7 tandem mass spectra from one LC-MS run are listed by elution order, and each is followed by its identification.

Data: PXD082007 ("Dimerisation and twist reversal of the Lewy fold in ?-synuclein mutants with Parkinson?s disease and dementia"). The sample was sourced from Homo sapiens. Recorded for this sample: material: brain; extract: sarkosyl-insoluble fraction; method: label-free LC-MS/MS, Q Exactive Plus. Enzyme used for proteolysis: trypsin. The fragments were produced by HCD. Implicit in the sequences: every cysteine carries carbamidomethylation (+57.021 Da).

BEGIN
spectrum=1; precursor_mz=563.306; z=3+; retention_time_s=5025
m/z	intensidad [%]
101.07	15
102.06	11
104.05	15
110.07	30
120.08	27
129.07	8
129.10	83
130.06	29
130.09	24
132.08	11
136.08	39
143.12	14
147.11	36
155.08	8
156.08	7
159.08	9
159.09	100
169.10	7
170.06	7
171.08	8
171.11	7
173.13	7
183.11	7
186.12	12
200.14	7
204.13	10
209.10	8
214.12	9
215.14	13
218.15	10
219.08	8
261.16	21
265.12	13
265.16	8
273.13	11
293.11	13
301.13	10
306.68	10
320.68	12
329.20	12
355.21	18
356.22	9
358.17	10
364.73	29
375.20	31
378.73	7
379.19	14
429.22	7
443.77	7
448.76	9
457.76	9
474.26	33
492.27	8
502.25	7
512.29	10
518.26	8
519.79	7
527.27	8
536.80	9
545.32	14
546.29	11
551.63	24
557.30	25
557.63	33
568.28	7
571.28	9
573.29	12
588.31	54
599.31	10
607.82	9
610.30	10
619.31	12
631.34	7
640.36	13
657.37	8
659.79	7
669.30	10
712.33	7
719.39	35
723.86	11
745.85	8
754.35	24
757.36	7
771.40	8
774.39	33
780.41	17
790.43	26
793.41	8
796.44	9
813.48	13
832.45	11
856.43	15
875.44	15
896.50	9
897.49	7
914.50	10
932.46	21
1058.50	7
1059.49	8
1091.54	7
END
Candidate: KIRVCVGTWNVNGGK
Posterior probability: 0.99
Other contenders: none
Elemental formula: C73H122N24O20S | From protein: Synaptojanin-1 (SYNJ1, O43426)
Annotation: y1 = 147.11, y2 = 204.13, y3 = 261.16, y4 = 375.20, y5 = 474.26, y6 = 588.31, y7 = 774.39, y8 = 875.44, y9 = 932.46, y13²⁺ = 723.86, y14²⁺ = 780.41, b5²⁺ = 329.20, b6²⁺ = 378.73, b7 = 813.48, b8²⁺ = 457.76, b10²⁺ = 607.82, b14²⁺ = 771.40, y1-H2O = 129.10, y1-NH3 = 130.09, y2-H2O = 186.12, y4-NH3 = 358.17, y6-NH3 = 571.28, y7-NH3 = 757.36, y7-NH3²⁺ = 379.19, y8-H2O²⁺ = 429.22, b5-NH3 = 640.36, b5-NH3²⁺ = 320.68, b8-NH3 = 897.49, b8-H2O²⁺ = 448.76, b10-NH3²⁺ = 599.31, p-H2O³⁺ = 557.30, p-NH3³⁺ = 557.63, GT internal = 159.08, NV internal = 214.12, WN-CO internal = 273.13, WN internal = 301.13, Imm-W = 159.09

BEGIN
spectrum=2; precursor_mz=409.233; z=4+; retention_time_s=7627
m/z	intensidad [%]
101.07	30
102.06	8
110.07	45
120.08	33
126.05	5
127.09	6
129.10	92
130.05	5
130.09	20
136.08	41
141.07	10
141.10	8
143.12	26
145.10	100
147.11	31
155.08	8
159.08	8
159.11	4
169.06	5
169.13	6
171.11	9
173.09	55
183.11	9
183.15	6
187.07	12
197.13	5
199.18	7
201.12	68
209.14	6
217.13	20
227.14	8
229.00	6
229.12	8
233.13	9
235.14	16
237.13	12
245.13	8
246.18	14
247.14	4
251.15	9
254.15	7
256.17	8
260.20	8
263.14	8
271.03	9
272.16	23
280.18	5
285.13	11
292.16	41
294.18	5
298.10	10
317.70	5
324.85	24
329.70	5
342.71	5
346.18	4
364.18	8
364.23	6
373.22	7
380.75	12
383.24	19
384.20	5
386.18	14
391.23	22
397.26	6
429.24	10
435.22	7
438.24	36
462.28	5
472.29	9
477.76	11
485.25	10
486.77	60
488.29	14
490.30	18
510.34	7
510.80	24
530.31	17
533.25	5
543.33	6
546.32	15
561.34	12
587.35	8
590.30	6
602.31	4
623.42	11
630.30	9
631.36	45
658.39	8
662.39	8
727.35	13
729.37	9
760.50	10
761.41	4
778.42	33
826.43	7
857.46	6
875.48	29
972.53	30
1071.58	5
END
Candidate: TAVYKVPPFTFHVK
Posterior probability: 0.99
Other contenders: none
Elemental formula: C81H120N18O18 | From protein: Caveolae-associated protein 1 (CAVIN1, Q6NZI2)
Annotation: y1 = 147.11, y2 = 246.18, y3 = 383.24, y4 = 530.31, y5 = 631.36, y6 = 778.42, y7 = 875.48, y7²⁺ = 438.24, y8 = 972.53, y8²⁺ = 486.77, y8³⁺ = 324.85, b2 = 173.09, b3 = 272.16, b4 = 435.22, b6 = 662.39, y1-H2O = 129.10, y1-NH3 = 130.09, y7-H2O²⁺ = 429.24, y8-H2O²⁺ = 477.76, b2-H2O = 155.08, b3-H2O = 254.15, a2 = 145.10, AV-CO internal = 143.12, VP-CO internal = 169.13, AV internal = 171.11, VP internal = 197.13, HV-CO internal = 209.14, PF-CO internal = 217.13, VY-CO internal = 235.14, HV internal = 237.13, PF internal = 245.13, VY internal = 263.14, FH internal = 285.13, YK internal = 292.16, VPP internal = 294.18, PFT internal = 346.18, FHV internal = 384.20, TFH internal = 386.18, VYK internal = 391.23, TFHV internal = 485.25, YKVP internal = 488.29, VYKV internal = 490.30, FTFH internal = 533.25, PPFTF internal = 590.30, PFTFH internal = 630.30, PPFTFH internal = 727.35, PFTFHV internal = 729.37, Imm-H = 110.07, Imm-F = 120.08, Imm-Y = 136.08

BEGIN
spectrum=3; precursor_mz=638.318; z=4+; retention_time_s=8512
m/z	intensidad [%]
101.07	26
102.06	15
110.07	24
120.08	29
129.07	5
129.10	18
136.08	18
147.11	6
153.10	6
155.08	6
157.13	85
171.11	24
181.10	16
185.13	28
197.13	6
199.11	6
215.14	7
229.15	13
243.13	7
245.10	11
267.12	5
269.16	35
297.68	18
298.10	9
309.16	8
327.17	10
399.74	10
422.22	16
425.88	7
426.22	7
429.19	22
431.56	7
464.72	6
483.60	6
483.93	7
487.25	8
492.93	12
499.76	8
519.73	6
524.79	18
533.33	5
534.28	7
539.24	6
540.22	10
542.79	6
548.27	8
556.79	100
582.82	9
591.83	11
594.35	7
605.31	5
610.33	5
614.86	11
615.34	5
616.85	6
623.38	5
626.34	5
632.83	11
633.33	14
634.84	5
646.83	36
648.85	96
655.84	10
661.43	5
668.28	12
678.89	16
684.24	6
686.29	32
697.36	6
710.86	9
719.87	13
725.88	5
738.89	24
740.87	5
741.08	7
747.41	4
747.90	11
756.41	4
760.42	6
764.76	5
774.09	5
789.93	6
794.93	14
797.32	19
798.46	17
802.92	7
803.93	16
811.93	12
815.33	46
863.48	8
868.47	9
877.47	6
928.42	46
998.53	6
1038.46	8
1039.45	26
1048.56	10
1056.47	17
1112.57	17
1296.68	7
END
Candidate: ALPM[+15.9949]HIRLSFNPTQLEEQCHI
Posterior probability: 0.98
Other contenders: none
Elemental formula: C111H176N32O33S2 | From protein: Beta-lactoglobulin (LGB, P02754)
Annotation: y2 = 269.16, y3 = 429.19, y5 = 686.29, y6 = 815.33, y7 = 928.42, y8 = 1056.47, b2 = 185.13, b10²⁺ = 591.83, b11 = 1296.68, b11²⁺ = 648.85, b13²⁺ = 747.90, b14²⁺ = 811.93, b15²⁺ = 868.47, y4-H2O = 539.24, y4-NH3 = 540.22, y5-H2O = 668.28, y6-H2O = 797.32, y8-H2O = 1038.46, y8-NH3 = 1039.45, y8-H2O²⁺ = 519.73, b10-H2O²⁺ = 582.82, b13-H2O²⁺ = 738.89, b14-H2O²⁺ = 802.92, a2 = 157.13, PT-CO internal = 171.11, PT-H2O internal = 181.10, PT internal = 199.11, LE-CO internal = 215.14, LE internal = 243.13, PM[+15.9949] internal = 245.10, CH internal = 298.10, PTQ-H2O internal = 309.16, PTQ internal = 327.17, Imm-Q = 101.07, Imm-E = 102.06, Imm-H = 110.07, Imm-F = 120.08

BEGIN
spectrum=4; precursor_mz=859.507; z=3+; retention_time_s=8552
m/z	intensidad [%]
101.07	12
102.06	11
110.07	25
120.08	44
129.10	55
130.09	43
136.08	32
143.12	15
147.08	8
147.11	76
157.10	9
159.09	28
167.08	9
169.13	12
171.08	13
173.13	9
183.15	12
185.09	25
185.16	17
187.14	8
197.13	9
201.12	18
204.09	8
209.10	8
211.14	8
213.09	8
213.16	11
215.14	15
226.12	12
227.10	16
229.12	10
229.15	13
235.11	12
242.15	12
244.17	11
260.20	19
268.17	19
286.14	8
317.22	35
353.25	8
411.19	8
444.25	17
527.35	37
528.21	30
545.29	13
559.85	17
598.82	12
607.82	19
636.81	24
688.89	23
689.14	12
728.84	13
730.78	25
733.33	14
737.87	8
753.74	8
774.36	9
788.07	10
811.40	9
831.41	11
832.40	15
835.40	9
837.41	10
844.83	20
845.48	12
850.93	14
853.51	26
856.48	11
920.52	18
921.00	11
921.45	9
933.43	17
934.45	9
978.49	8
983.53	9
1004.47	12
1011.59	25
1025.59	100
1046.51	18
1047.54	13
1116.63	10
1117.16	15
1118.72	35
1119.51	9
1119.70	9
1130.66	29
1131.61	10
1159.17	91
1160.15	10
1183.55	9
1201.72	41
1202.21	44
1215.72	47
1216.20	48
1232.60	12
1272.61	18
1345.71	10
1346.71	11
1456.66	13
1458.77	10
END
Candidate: VTGETRVLSSTTLLPRQPLPLGIK
Posterior probability: 0.90
Other contenders: none
Elemental formula: C115H202N32O34 | From protein: Paralemmin-1 (PALM, O75781)
Annotation: y1 = 147.11, y2 = 260.20, y3 = 317.22, y5 = 527.35, y10 = 1118.72, y10²⁺ = 559.85, b2 = 201.12, b8 = 856.48, b11 = 1131.61, b13 = 1345.71, b17²⁺ = 920.52, b19²⁺ = 1025.59, b21²⁺ = 1130.66, b22²⁺ = 1159.17, b23²⁺ = 1215.72, y1-H2O = 129.10, y1-NH3 = 130.09, b12-H2O²⁺ = 607.82, a2 = 173.13, p-H2O³⁺ = 853.51, PLG internal = 268.17, Imm-Q = 101.07, Imm-E = 102.06, b13 iso1 = 1346.71

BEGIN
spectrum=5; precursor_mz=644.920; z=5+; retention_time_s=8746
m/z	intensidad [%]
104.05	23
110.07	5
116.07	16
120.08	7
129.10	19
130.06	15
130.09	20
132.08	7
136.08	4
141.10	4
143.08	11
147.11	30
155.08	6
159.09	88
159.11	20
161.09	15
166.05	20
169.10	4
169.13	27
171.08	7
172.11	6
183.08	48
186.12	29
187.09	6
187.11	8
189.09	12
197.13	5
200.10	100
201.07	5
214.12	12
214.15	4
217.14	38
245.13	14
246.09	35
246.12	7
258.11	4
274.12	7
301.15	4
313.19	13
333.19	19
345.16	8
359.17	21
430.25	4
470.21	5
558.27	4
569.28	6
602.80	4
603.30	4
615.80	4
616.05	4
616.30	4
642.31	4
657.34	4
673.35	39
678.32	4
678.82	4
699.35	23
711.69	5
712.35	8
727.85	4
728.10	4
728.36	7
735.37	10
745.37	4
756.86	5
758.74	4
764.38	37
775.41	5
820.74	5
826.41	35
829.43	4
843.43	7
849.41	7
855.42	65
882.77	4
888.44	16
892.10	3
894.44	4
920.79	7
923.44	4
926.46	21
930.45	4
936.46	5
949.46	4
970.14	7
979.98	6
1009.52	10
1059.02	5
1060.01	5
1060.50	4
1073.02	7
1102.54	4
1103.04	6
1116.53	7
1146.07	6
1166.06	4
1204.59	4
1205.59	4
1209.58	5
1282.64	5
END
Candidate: AQIMNVSWSADHRVIDGATMSRFSNLWK
Posterior probability: 0.99
Other contenders: none
Elemental formula: C141H218N42O41S2 | From protein: Lipoamide acyltransferase component of branched-chain alpha-keto acid dehydrogenase complex, mitochondrial (DBT, P11182)
Annotation: y1 = 147.11, y2 = 333.19, y12²⁺ = 699.35, y13²⁺ = 756.86, y17²⁺ = 1009.52, y17³⁺ = 673.35, y18³⁺ = 711.69, y19³⁺ = 735.37, y20²⁺ = 1146.07, y20³⁺ = 764.38, y21³⁺ = 826.41, y22³⁺ = 855.42, y23³⁺ = 888.44, y24³⁺ = 926.46, y25³⁺ = 970.14, b2 = 200.10, b3 = 313.19, b5 = 558.27, b6 = 657.34, b8 = 930.45, y1-H2O = 129.10, y1-NH3 = 130.09, b2-NH3 = 183.08, a2 = 172.11, VS-CO internal = 159.11, VS-H2O internal = 169.10, NV-CO internal = 186.12, VS internal = 187.11, NV internal = 214.12, IM-CO internal = 217.14, IM internal = 245.13, MN internal = 246.09, SW-CO internal = 246.12, SW internal = 274.12, NVS internal = 301.15, MNV internal = 345.16, IMN internal = 359.17, Imm-M = 104.05, Imm-H = 110.07, Imm-F = 120.08, Imm-W = 159.09

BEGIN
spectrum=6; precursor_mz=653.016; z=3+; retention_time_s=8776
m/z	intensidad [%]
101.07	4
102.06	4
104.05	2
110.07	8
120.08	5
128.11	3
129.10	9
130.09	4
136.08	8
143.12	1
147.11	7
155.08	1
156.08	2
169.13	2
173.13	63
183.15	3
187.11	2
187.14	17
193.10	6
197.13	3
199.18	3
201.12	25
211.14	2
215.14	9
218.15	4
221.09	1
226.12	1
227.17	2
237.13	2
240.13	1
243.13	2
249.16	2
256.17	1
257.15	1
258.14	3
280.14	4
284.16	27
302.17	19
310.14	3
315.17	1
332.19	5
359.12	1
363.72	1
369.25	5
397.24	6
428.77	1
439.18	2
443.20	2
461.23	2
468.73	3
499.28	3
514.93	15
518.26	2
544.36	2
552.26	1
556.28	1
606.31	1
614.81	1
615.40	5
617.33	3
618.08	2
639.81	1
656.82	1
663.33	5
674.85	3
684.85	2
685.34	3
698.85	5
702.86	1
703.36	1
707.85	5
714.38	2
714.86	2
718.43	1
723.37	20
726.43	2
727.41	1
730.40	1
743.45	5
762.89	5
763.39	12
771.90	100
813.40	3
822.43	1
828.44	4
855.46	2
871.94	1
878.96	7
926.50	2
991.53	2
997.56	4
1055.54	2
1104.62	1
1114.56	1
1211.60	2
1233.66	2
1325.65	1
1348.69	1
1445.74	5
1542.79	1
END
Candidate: SITLPPDEIFRNLENAK
Posterior probability: 0.99
Other contenders: none
Elemental formula: C87H141N23O28 | From protein: 4'-phosphopantetheine phosphatase (PANK4, Q9NVE7)
Annotation: y1 = 147.11, y2 = 218.15, y3 = 332.19, y4 = 461.23, y8 = 991.53, y9 = 1104.62, y10 = 1233.66, y10²⁺ = 617.33, y11 = 1348.69, y11²⁺ = 674.85, y12 = 1445.74, y12²⁺ = 723.37, y13 = 1542.79, y13²⁺ = 771.90, y14²⁺ = 828.44, y15²⁺ = 878.96, b2 = 201.12, b3 = 302.17, y1-H2O = 129.10, y1-NH3 = 130.09, y3-NH3 = 315.17, y12-NH3²⁺ = 714.86, y13-H2O²⁺ = 762.89, y13-NH3²⁺ = 763.39, y16-H2O²⁺ = 926.50, b3-H2O = 284.16, b4-H2O = 397.24, a2 = 173.13, LP-CO internal = 183.15, IT-CO internal = 187.14, IT-H2O internal = 197.13, LP internal = 211.14, IT internal = 215.14, EI internal = 243.13, PPD internal = 310.14, PPDE internal = 439.18, PPDEI internal = 552.26, Imm-E = 102.06, Imm-F = 120.08

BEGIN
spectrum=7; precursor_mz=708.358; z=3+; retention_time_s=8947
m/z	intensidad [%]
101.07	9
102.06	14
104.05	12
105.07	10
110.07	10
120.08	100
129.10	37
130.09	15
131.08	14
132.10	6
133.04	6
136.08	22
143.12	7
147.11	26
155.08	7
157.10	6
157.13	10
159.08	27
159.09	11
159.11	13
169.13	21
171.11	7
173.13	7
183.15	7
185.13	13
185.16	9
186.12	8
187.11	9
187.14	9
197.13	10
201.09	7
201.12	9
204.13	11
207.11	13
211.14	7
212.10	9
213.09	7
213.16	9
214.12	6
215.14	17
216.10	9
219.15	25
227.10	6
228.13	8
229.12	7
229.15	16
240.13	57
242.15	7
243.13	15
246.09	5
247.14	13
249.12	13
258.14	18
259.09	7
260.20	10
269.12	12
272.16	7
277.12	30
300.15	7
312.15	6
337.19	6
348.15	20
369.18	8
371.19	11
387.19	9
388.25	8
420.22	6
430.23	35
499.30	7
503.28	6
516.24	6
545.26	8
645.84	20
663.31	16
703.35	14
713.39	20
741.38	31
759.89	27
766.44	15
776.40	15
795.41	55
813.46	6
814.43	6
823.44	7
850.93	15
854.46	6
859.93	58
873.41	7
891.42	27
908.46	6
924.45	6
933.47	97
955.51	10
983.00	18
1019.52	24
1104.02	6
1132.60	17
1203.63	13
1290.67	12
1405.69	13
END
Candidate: ASVFEALDSALKDICDQIK
Posterior probability: 0.99
Other contenders: none
Elemental formula: C92H151N23O32S | From protein: Sorbin and SH3 domain-containing protein 2 (SORBS2, O94875)
Annotation: y1 = 147.11, y2 = 260.20, y3 = 388.25, y4 = 503.28, y5 = 663.31, y6 = 776.40, y7 = 891.42, y8 = 1019.52, y9 = 1132.60, y10 = 1203.63, y11 = 1290.67, y11²⁺ = 645.84, y12 = 1405.69, y12²⁺ = 703.35, y13²⁺ = 759.89, y14²⁺ = 795.41, y15²⁺ = 859.93, y16²⁺ = 933.47, y17²⁺ = 983.00, b2 = 159.08, b3 = 258.14, y1-H2O = 129.10, y1-NH3 = 130.09, y7-H2O = 873.41, y15-H2O²⁺ = 850.93, y16-H2O²⁺ = 924.45, b3-H2O = 240.13, b5-H2O = 516.24, a2 = 131.08, AL-CO internal = 157.13, SV-CO internal = 159.11, AL internal = 185.13, SV internal = 187.11, EA internal = 201.09, LD-CO internal = 201.12, VF-CO internal = 219.15, LD internal = 229.12, QI internal = 242.15, VF internal = 247.14, FE-CO internal = 249.12, SAL internal = 272.16, FE internal = 277.12, ALD internal = 300.15, FEA internal = 348.15, ALDS internal = 387.19, Imm-Q = 101.07, Imm-E = 102.06, Imm-F = 120.08, Imm-C(cam) = 133.04